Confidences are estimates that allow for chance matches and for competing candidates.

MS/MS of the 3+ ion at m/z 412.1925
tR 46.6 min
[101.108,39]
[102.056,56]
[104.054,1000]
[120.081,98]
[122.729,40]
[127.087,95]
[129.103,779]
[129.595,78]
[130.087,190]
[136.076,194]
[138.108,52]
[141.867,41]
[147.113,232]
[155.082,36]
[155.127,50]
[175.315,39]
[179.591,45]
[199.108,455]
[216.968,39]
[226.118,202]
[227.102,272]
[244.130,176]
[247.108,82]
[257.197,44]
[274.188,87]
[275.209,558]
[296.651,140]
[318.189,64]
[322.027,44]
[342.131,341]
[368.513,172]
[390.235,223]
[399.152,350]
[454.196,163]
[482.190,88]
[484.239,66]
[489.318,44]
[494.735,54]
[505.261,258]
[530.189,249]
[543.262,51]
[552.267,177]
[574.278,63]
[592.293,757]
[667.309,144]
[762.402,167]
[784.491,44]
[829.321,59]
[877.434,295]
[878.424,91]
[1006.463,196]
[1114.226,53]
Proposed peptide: MPEDGLSDDKK
Estimated confidence: 0.99
Lower-ranked matches: -
Calculated monoisotopic mass: 1233.5547 Da; Mass error: +0.8 ppm; Intensity explained: 80%; Observed mass: 1233.556 Da; Residues the ladder does not order: none
Peaks accounted for: 147.113 = y(1), 275.209 = y(2), 138.108 = y(2)^2+, 390.235 = y(3), 505.261 = y(4), 592.293 = y(5), 296.651 = y(5)^2+, 762.402 = y(7), 877.434 = y(8), 1006.463 = y(9), 552.267 = y(10)^2+, 368.513 = y(10)^3+, 530.189 = b(5), 129.103 = y(1)-H2O, 130.087 = y(1)-NH3, 257.197 = y(2)-H2O, 129.595 = y(2)-NH3^2+, 244.130 = y(4)-H2O^2+, 574.278 = y(5)-H2O, 494.735 = y(9)-H2O^2+, 543.262 = y(10)-H2O^2+, 199.108 = PE-CO internal, 227.102 = PE internal, 342.131 = PED internal, 399.152 = PEDG internal, 101.108 = Imm-K, 102.056 = Imm-E, 104.054 = Imm-M

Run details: The sample was obtained from Homo sapiens. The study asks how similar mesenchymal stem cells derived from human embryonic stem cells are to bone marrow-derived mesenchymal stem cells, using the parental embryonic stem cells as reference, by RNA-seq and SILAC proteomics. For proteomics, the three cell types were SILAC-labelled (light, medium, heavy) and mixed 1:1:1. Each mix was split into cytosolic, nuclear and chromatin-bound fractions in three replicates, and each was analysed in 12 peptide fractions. enzyme=trypsin. Peptides were fragmented with HCD.